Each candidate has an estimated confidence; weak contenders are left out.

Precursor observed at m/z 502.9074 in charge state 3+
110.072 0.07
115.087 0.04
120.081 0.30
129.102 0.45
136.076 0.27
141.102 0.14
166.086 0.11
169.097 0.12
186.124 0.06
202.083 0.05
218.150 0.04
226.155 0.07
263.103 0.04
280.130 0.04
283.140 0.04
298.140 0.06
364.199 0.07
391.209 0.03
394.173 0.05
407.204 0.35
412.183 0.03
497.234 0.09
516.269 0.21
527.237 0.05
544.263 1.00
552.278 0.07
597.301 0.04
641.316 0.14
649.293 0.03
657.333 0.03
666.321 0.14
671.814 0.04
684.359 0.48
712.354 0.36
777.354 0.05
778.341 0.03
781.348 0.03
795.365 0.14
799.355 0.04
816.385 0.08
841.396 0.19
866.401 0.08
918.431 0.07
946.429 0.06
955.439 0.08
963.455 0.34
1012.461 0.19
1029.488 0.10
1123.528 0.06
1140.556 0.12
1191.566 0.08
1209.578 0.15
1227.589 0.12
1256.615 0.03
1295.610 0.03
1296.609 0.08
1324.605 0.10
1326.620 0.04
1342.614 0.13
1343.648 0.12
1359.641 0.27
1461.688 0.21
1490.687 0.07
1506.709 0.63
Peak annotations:
  110.072 imm. H
  120.081 imm. F
  136.076 imm. Y
  141.102 internal PA-CO
  166.086 y1
  169.097 internal PA
  186.124 internal GK
  202.083 internal SN
  263.103 y2-NH3
  280.130 y2
  298.140 internal PAE
  407.204 b3
  412.183 internal PAEN
  497.234 precursor-NH3+++
  516.269 a4
  527.237 b4-NH3
  544.263 b4
  552.278 y5
  597.301 internal PAENGK
  641.316 b5
  649.293 y6-NH3
  666.321 y6
  684.359 a6
  712.354 b6
  777.354 y7-H2O
  778.341 y7-NH3
  795.365 y7
  841.396 b7
  866.401 y8
  946.429 y9-NH3
  955.439 b8
  963.455 y9
  1012.461 b9
  1123.528 b10-NH3
  1140.556 b10
  1209.578 b11-H2O
  1227.589 b11
  1256.615 y11
  1324.605 b12-NH3
  1326.620 y12-NH3
  1343.648 y12
  1506.709 precursor
Call: YSRHPAENGKSNF (0.99)
PTMs: none | Chemical formula: C65H95N21O21 | Monoisotopic mass: 1505.7011 Da | Explained intensity: 77% | Bonds covered: 12 of 12 | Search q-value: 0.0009 | Protein's organism: Homo sapiens | Residues whose order the peaks leave open: none

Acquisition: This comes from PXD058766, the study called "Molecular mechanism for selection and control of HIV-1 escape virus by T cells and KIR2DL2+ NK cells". The study's record names Homo sapiens and Human immunodeficiency virus 1. Sample conditions: strain: CD4.221-C*12:02; material: B lymphoblastoid cells; treatment: HIV-1 NL4-3 PolV472A infection; genotype: virus Pol V472A mutant; time: 3 days post infection; extract: HLA class I peptides (W6/32 immunoprecipitation); fraction: even fraction pool. The analysis was done without digesting the sample with a protease. The experiment used Q Exactive HF as its mass spectrometer.